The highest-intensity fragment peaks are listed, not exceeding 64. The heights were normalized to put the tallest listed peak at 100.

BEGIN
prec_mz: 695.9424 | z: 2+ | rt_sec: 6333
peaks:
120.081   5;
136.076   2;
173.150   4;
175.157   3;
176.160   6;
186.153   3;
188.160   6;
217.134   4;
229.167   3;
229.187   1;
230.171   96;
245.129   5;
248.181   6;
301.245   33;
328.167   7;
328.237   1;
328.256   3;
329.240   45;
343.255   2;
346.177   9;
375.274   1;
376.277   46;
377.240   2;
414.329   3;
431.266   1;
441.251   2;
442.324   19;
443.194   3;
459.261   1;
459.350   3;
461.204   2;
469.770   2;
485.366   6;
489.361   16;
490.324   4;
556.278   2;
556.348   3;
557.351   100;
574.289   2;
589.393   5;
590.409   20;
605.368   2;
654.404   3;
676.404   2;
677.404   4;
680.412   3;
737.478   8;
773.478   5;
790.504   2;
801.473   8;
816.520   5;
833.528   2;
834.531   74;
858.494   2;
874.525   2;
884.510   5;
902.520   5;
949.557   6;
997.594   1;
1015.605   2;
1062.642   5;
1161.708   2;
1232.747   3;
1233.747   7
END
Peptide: (tmt)-VLDPFTIK(tmt) (90%)
Mods: a TMT 6/10/11-plex tag on the N-terminus and a TMT 6/10/11-plex tag on K8 | Formula: C61[13C]8H113N11[15N]2O16 | Theoretical neutral mass: 1389.8637 Da | Bonds covered: 7 of 7 | Precursor neutral mass: 1389.870 Da | Order not fixed by the main ion series: none
Peak annotations:
m/z 120.081: imm(F)
m/z 217.134: internal PF-CO
m/z 230.171: cleaved tag
m/z 245.129: internal PF
m/z 301.245: a1
m/z 328.167: internal PFT-H2O
m/z 329.240: b1
m/z 346.177: internal PFT
m/z 376.277: y1
m/z 414.329: a2
m/z 442.324: b2
m/z 459.261: internal PFTI
m/z 461.204: internal DPFT
m/z 489.361: y2
m/z 557.351: b3
m/z 590.409: y3
m/z 654.404: b4
m/z 737.478: y4
m/z 773.478: a5
m/z 801.473: b5
m/z 816.520: y5-H2O
m/z 834.531: y5
m/z 874.525: a6
m/z 884.510: b6-H2O
m/z 902.520: b6
m/z 949.557: y6
m/z 997.594: b7-H2O
m/z 1015.605: b7
m/z 1062.642: y7

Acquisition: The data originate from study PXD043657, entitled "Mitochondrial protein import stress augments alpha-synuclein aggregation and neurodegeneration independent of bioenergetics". This one is from Mus musculus. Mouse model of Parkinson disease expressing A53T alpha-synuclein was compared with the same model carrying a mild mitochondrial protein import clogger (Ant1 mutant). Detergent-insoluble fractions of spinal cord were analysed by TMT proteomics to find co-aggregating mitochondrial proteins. Recorded for this sample: material: spinal cord, Triton X-100 insoluble fraction; extract: 0.5% Triton X-100 insoluble fraction. Enzyme used for proteolysis: trypsin. Spectra were acquired on Orbitrap Fusion Lumos.